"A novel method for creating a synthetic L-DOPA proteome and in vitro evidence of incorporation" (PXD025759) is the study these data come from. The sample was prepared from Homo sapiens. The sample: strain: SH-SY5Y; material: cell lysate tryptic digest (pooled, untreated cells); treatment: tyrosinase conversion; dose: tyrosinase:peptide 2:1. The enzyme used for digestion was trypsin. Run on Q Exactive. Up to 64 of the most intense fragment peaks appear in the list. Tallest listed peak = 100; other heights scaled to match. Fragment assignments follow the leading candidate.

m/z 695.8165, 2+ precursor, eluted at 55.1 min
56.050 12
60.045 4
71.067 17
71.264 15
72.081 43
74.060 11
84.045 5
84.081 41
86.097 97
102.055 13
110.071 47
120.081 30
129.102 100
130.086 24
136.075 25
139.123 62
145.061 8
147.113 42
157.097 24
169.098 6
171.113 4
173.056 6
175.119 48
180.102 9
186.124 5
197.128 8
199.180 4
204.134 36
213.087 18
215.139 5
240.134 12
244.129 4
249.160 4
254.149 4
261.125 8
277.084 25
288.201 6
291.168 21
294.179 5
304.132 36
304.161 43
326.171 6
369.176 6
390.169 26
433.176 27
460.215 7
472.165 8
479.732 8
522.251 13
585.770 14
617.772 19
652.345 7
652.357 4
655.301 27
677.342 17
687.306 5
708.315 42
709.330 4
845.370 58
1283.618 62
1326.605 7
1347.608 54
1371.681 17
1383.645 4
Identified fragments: 147.113 y1; 204.134 y2; 291.168 y3; 522.251 y6; 708.315 y8; 845.370 y9; 479.732 y10++; 617.772 y12++; 157.097 b1; 304.132 b2; 433.176 b3; 130.086 y1-NH3; 186.124 y2-H2O; 585.770 y12-CH4SO++; 240.134 b2-CH4SO; 369.176 b3-CH4SO; 129.102 a1; 687.306 parent-NH3++; 145.061 int. GS; 277.084 int. M[Oxidation]E; 390.169 int. M[Oxidation]EL; 60.045 immonium S; 84.045 immonium E-H2O; 84.081 immonium K-NH3; 86.097 immonium L/I; 102.055 immonium E; 110.071 immonium H
Leading candidate: [Carbamyl]-LM[Oxidation]ELHGEGSSSGK
Chance of being right: 0.90
Theoretical neutral mass: 1389.6194 Da
Precursor mass error: -0.7 ppm
Intensity explained: 55%
Cleavages seen: 9 of 12
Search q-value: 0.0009
From protein: Small ribosomal subunit protein eS1 (RPS3A, P61247)
Position in protein: 228-240
Species: Homo sapiens
Measured neutral mass: 1389.618 Da
Order not fixed by the main ion series: G6-E7, G8-S10